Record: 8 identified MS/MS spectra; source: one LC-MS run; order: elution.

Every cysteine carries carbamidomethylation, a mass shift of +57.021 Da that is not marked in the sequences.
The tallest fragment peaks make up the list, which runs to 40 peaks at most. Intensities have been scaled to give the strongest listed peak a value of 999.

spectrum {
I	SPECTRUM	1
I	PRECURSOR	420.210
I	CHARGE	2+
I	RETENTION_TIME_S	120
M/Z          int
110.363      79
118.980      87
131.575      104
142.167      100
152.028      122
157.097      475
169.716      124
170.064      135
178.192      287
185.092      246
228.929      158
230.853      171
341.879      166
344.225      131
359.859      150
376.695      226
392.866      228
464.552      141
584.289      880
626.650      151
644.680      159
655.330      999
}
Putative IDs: {"SPAGASGHR": "90%"}
PTMs: none
Molecular formula: C33H54N14O12
Theoretical neutral mass: 838.4046 Da
Bonds covered: 3 of 8
What each peak is: 157.097 = a2+ | 185.092 = b2+ | 376.695 = y8++ | 584.289 = y6+ | 655.330 = y7+

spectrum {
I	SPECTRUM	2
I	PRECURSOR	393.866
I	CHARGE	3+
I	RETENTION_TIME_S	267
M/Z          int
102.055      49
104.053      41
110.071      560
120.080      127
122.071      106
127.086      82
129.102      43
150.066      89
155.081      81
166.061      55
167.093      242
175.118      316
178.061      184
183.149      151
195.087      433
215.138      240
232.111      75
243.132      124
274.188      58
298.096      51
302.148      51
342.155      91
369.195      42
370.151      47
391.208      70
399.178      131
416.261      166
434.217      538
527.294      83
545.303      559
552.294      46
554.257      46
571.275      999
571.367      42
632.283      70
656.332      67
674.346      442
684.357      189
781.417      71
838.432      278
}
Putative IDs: {"GHFGPIHCVR": "99%"}
PTMs: only the fixed ones
Molecular formula: C52H78N18O12S
Theoretical neutral mass: 1178.5767 Da
Bonds covered: 8 of 9
What each peak is: 110.071 = imm(H) | 120.080 = imm(F) | 127.086 = internal-GP-CO | 155.081 = internal-GP | 167.093 = a2+ | 175.118 = y1+ | 195.087 = b2+ | 274.188 = y2+ | 298.096 = internal-HC | 302.148 = internal-FGP | 342.155 = b3+ | 391.208 = y6++ | 399.178 = b4+ | 434.217 = y3+ | 571.275 = y4+ | 684.357 = y5+ | 781.417 = y6+ | 838.432 = y7+

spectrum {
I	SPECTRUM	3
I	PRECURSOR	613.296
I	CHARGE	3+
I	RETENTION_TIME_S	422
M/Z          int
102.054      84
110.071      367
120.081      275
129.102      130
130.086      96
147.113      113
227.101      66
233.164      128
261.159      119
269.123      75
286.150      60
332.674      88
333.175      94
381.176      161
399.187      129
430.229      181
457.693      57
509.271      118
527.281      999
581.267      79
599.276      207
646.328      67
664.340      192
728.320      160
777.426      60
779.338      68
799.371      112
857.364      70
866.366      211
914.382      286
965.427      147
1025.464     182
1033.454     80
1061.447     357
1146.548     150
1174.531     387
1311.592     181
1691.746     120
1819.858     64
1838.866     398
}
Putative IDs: {"ERPTDEEGFLHPPGEK": "99%"}
PTMs: none
Molecular formula: C80H120N22O28
Theoretical neutral mass: 1836.8642 Da
Bonds covered: 11 of 15
What each peak is: 102.054 = a1+ | 110.071 = imm(H) | 120.081 = imm(F) | 129.102 = y1-H2O+ | 130.086 = y1-NH3+ | 147.113 = y1+ | 233.164 = internal-FL-CO | 261.159 = internal-FL | 269.123 = b2-NH3+ | 286.150 = b2+ | 332.674 = y6++ | 333.175 = y3+ | 381.176 = internal-PPGE | 430.229 = y4+ | 457.693 = b8++ | 509.271 = y5-H2O+ | 527.281 = y5+ | 581.267 = b5-H2O+ | 599.276 = b5+ | 646.328 = y6-H2O+ | 664.340 = y6+ | 728.320 = b6+ | 777.426 = y7+ | 857.364 = b7+ | 914.382 = b8+ | 1033.454 = a9+ | 1061.447 = b9+ | 1174.531 = b10+ | 1311.592 = b11+ | 1691.746 = b15+

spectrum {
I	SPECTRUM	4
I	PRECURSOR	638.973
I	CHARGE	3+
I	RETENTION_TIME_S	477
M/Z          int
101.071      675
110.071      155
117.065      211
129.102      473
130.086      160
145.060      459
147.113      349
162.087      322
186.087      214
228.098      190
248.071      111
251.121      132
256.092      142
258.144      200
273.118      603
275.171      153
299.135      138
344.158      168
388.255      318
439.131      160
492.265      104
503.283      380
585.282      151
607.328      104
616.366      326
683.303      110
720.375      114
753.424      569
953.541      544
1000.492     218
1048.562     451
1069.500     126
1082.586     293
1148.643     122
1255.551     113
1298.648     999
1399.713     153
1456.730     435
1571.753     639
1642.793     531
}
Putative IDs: {"SGQADGTSEESLHLDIQK": "99%"}
PTMs: none
Molecular formula: C78H127N23O33
Theoretical neutral mass: 1913.8967 Da
Bonds covered: 14 of 17
What each peak is: 101.071 = imm(Q) | 110.071 = imm(H) | 117.065 = a2+ | 129.102 = y1-H2O+ | 130.086 = y1-NH3+ | 145.060 = b2+ | 147.113 = y1+ | 186.087 = internal-GQ | 256.092 = b3-NH3+ | 258.144 = y2-NH3+ | 273.118 = b3+ | 275.171 = y2+ | 344.158 = b4+ | 388.255 = y3+ | 503.283 = y4+ | 616.366 = y5+ | 753.424 = y6+ | 953.541 = y8+ | 1082.586 = y9+ | 1298.648 = y11+ | 1399.713 = y12+ | 1456.730 = y13+ | 1571.753 = y14+ | 1642.793 = y15+

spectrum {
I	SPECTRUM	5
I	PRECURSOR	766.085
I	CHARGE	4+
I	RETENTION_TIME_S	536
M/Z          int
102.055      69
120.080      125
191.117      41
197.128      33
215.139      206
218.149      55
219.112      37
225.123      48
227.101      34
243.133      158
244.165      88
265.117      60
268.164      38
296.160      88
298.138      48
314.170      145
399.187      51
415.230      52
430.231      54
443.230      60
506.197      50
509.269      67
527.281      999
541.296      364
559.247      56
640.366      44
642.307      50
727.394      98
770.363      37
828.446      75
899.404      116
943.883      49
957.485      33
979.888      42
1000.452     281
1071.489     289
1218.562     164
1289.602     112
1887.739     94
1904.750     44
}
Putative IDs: {"EYGNISYDLHHEDSEDAEETSVPEAPK": "90%"}
PTMs: none
Molecular formula: C130H189N33O53
Theoretical neutral mass: 3060.3108 Da
Bonds covered: 7 of 26
What each peak is: 102.055 = a1+ | 244.165 = y2+ | 265.117 = a2+ | 298.138 = internal-PEA | 541.296 = y5+ | 559.247 = b5-H2O+ | 640.366 = y6+ | 727.394 = y7+ | 828.446 = y8+ | 957.485 = y9+ | 979.888 = b17-NH3++ | 1887.739 = b16-NH3+ | 1904.750 = b16+

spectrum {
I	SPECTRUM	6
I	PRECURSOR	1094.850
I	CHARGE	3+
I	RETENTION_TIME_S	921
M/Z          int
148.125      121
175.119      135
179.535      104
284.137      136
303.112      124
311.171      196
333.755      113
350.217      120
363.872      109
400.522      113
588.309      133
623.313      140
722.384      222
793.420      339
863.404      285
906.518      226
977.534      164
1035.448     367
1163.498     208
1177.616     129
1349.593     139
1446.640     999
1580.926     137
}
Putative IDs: {"VHLDSAVALAAESPVNMMPWQGDTNNMIDR": "90%"}
PTMs: none
Molecular formula: C139H220N40O46S3
Theoretical neutral mass: 3281.5268 Da
Bonds covered: 13 of 29
What each peak is: 175.119 = y1+ | 284.137 = internal-PW | 311.171 = internal-PVN | 350.217 = b3+ | 623.313 = b6+ | 722.384 = b7+ | 793.420 = b8+ | 863.404 = y7+ | 906.518 = b9+ | 977.534 = b10+ | 1035.448 = y9+ | 1163.498 = y10+ | 1177.616 = b12+ | 1349.593 = y11+ | 1446.640 = y12+

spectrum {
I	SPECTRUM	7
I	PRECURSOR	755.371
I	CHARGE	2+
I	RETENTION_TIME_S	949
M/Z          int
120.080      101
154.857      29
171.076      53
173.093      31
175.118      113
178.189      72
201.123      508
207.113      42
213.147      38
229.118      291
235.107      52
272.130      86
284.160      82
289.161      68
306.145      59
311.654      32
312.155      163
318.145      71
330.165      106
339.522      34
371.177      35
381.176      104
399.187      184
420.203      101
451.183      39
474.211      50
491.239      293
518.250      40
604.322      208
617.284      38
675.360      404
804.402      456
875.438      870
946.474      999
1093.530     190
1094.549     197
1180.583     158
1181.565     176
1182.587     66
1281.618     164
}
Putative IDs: {"DLTSFAAEAIAMNR": "99%"}
PTMs: none
Molecular formula: C64H104N18O22S
Theoretical neutral mass: 1508.7293 Da
Bonds covered: 11 of 13
What each peak is: 120.080 = imm(F) | 175.118 = y1+ | 201.123 = a2+ | 207.113 = internal-SF-CO | 229.118 = b2+ | 235.107 = internal-SF | 289.161 = y2+ | 306.145 = internal-SFA | 312.155 = b3-H2O+ | 330.165 = b3+ | 399.187 = b4-H2O+ | 420.203 = y3+ | 474.211 = y4-NH3+ | 491.239 = y4+ | 604.322 = y5+ | 675.360 = y6+ | 804.402 = y7+ | 875.438 = y8+ | 946.474 = y9+ | 1180.583 = y11+ | 1281.618 = y12+

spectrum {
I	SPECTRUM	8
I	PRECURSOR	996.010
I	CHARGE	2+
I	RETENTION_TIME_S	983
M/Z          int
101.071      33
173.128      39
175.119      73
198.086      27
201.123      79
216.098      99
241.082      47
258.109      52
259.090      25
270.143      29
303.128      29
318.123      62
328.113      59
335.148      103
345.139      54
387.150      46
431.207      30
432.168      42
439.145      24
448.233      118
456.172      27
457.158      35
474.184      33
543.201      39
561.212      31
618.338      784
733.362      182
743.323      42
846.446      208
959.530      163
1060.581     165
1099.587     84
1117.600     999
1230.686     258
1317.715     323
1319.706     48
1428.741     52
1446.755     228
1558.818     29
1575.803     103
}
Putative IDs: {"LSSQEESIGTLLDGIICR": "99%"}
PTMs: only the fixed ones
Molecular formula: C83H143N23O31S
Theoretical neutral mass: 1990.0041 Da
Bonds covered: 14 of 17
What each peak is: 101.071 = imm(Q) | 173.128 = a2+ | 175.119 = y1+ | 198.086 = internal-SQ-H2O | 201.123 = b2+ | 216.098 = internal-SQ | 241.082 = internal-EE-H2O | 258.109 = internal-QE | 259.090 = internal-EE | 270.143 = b3-H2O+ | 303.128 = internal-SSQ | 318.123 = y2-NH3+ | 335.148 = y2+ | 345.139 = internal-SQE | 387.150 = internal-QEE | 431.207 = y3-NH3+ | 432.168 = internal-SSQE | 448.233 = y3+ | 474.184 = internal-SQEE | 618.338 = y5+ | 733.362 = y6+ | 743.323 = b7-H2O+ | 846.446 = y7+ | 959.530 = y8+ | 1060.581 = y9+ | 1099.587 = y10-H2O+ | 1117.600 = y10+ | 1230.686 = y11+ | 1317.715 = y12+ | 1428.741 = y13-H2O+ | 1446.755 = y13+ | 1575.803 = y14+

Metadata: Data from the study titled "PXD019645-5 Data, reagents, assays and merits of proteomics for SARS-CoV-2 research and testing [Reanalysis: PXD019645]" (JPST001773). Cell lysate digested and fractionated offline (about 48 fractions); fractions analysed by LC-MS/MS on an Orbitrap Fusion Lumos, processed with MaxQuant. Proteins were subjected to digestion with trypsin. What were the spectra measured on? Orbitrap Fusion Lumos.